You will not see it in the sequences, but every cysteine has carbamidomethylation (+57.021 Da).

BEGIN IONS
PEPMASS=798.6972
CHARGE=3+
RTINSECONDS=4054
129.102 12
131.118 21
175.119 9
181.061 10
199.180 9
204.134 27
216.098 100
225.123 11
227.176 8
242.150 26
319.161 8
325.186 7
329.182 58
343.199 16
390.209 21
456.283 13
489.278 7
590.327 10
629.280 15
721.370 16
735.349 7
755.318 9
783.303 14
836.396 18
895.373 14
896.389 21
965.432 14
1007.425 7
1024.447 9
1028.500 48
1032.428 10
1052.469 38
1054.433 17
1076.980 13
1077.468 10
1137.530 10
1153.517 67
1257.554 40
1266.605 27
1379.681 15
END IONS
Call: LQNGDLDHMIPQHCSSELDGK (0.90)
Chemical formula: C98H156N30O36S2 | Calculated mass: 2393.0740 Da | Precursor mass error: -1.8 ppm | Share of listed intensity explained: 26% | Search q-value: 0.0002 | Organism: Homo sapiens | Neutral mass: 2393.070 Da
Fragment assignments: y11 at 1257.554, y2 at 204.134, b2 at 242.150, y11++ at 629.280, y8 at 895.373, y19++ at 1076.980, y1-H2O at 129.102, b2-NH3 at 225.123, b10 at 1137.530, y9 at 1032.428, b9 at 1024.447, y3 at 319.161, y7 at 735.349, b9-NH3 at 1007.425

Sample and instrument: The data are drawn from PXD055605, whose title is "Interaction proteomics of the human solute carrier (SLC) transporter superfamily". Derived from Homo sapiens. Recorded for this sample: strain: HEK 293 Jump In T-REx; material: cells; genotype: overexpression of strep-HA-tagged SLC15A3; treatment: doxycycline induction; dose: 1 µg/mL doxycycline; time: 24 h induction; medium: high-glucose DMEM with 10% FBS; extract: StrepTactin affinity purification. The protease here was trypsin. The fragmentation method was HCD, and the measurements were made on Q Exactive.